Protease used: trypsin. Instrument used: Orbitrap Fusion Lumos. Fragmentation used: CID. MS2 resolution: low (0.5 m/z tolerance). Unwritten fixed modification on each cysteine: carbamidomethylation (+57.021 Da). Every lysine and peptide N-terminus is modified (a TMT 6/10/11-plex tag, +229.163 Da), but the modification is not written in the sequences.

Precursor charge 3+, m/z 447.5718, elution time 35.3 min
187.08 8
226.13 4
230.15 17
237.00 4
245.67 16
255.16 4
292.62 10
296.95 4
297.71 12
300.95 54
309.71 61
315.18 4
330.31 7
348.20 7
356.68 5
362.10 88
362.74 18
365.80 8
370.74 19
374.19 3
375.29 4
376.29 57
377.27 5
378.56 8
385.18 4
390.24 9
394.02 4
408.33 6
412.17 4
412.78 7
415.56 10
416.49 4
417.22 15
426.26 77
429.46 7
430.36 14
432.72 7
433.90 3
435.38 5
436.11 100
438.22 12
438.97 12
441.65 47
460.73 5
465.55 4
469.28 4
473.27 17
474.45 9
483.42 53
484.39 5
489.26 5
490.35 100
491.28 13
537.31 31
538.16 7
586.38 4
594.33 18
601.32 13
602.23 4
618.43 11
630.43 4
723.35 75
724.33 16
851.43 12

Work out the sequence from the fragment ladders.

The precursor appears at m/z 447.5718 with charge 3+; its neutral mass is 1339.694 Da.

The y series is read from the C-terminus and starts from water plus a proton (19.018):
y1 376.29: +357.27 = K(+229.16)
y2 490.35: +114.06 = N
y3 618.43: +128.08 = Q
From the final y ion to the whole peptide (MH+): 722.27 = an unresolved gap

b series from the N-terminal end, starting value H+ (1.007):
b1 390.24: +389.23 = C(+57.02) with the terminal +229.16
b2 537.31: +147.07 = F
b3 594.33: +57.02 = G
b4 723.35: +129.02 = E
b5 851.43: +128.08 = Q
What is left from the last b ion to MH+ less water: 471.26 = a gap that may be K(+229.16) + N (this step gives no order)

Matched to CFGEQNK, 1339.696 Da calc.

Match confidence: almost certain
Annotation: 245.67: y2^2 | 297.71: b3^2 | 309.71: y3^2 | 362.10: b4^2 or a1 | 374.19: y4^2 | 376.29: y1 | 377.27: y1+i | 390.24: b1 | 417.22: b5-H2O^2 | 426.26: b5^2 | 441.65: prec-H2O^3 | 473.27: y2-NH3 | 483.42: b6^2 | 490.35: y2 | 491.28: y2+i | 537.31: b2 | 538.16: b2+i | 594.33: b3 | 601.32: y3-NH3 | 602.23: y3-NH3+i | 618.43: y3 | 723.35: b4 | 724.33: b4+i | 851.43: b5